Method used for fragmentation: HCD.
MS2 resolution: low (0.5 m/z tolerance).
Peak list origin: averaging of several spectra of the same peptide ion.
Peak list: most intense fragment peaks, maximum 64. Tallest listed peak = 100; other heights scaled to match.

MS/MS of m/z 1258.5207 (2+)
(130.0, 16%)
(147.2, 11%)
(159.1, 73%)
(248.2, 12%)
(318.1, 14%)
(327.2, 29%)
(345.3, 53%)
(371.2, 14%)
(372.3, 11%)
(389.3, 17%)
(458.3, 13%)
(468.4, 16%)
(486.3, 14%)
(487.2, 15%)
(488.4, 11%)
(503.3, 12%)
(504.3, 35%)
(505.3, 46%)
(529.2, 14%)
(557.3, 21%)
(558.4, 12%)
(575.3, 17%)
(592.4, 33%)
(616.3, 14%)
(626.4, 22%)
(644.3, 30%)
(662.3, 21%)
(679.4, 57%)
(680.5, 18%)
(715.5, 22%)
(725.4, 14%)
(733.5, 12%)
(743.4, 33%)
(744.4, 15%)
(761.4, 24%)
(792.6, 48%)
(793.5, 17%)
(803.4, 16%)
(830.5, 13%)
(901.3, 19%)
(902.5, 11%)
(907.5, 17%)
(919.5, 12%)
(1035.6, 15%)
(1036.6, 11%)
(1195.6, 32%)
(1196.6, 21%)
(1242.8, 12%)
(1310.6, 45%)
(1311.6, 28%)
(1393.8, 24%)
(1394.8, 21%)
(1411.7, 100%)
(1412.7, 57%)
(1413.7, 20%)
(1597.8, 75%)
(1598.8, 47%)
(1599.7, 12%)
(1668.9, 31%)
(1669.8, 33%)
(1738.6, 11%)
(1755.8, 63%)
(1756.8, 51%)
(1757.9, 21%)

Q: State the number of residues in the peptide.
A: Peptide length = 22 residues.

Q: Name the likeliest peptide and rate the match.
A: GTWSDDVSAWTDC(+57.02)QDLSSC(+57.02)PTK
Posterior probability: 0.99
Lower-ranked matches: n/a

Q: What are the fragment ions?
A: 147.2 = y1; 248.2 = y2; 327.2 = b3-H2O; 345.3 = y3; 487.2 = y4-H2O; 505.3 = y4; 529.2 = b5-H2O; 575.3 = y5-NH3; 592.4 = y5; 644.3 = b6-H2O; 662.3 = b6; 679.4 = y6; 680.5 = y6+i; 733.5 = a7; 743.4 = b7-H2O; 744.4 = b7-H2O+i; 761.4 = b7; 792.6 = y7; 793.5 = y7+i; 830.5 = b8-H2O; 907.5 = y8; 919.5 = b9; 1035.6 = y9; 1036.6 = y9+i; 1195.6 = y10; 1196.6 = y10+i; 1310.6 = y11; 1311.6 = y11+i; 1393.8 = y12-H2O; 1394.8 = y12-H2O+i; 1411.7 = y12; 1412.7 = y12+i; 1597.8 = y13; 1598.8 = y13+i; 1668.9 = y14; 1669.8 = y14+i; 1755.8 = y15; 1756.8 = y15+i

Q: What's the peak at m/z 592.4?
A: m/z 592.4 is labelled y5, which refers to the last 5 residues (SCPTK), charge 1+.